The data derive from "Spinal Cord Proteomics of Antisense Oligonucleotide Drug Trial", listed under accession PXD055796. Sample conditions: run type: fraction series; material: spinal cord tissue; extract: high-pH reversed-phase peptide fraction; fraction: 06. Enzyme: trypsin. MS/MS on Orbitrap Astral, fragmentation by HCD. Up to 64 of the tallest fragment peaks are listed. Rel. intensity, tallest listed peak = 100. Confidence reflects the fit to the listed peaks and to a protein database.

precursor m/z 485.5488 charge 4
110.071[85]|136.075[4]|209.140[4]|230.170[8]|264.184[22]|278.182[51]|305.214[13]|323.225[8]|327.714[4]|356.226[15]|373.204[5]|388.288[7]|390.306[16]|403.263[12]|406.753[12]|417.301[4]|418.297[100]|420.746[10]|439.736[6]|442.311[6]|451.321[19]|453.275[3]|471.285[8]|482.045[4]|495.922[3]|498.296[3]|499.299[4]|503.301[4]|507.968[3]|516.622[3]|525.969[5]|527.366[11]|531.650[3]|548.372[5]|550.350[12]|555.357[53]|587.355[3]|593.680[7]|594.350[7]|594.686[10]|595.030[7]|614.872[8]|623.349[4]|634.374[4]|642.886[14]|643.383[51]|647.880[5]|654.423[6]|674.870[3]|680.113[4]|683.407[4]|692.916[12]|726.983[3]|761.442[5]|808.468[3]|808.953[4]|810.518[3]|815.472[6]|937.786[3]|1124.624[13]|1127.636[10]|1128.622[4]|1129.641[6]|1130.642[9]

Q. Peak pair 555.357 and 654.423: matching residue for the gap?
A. Gap of 99.066 observed, consistent with residue mass 99.068 for valine (V).

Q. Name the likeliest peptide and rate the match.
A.
#1 (tmtpro)-LHVGEESK(tmtpro)K(tmtpro) - 0.99

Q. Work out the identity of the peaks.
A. 451.321 is y1; 442.311 is y2++; 550.350 is y4++; 614.872 is y5++; 643.383 is y6++; 692.916 is y7++; 761.442 is y8++; 507.968 is y8+++; 418.297 is b1; 555.357 is b2; 278.182 is b2++; 654.423 is b3; 327.714 is b3++; 356.226 is b4++; 420.746 is b5++; 634.374 is y6-H2O++; 390.306 is a1; 527.366 is a2; 110.071 is immonium H; 305.214 is cleaved tag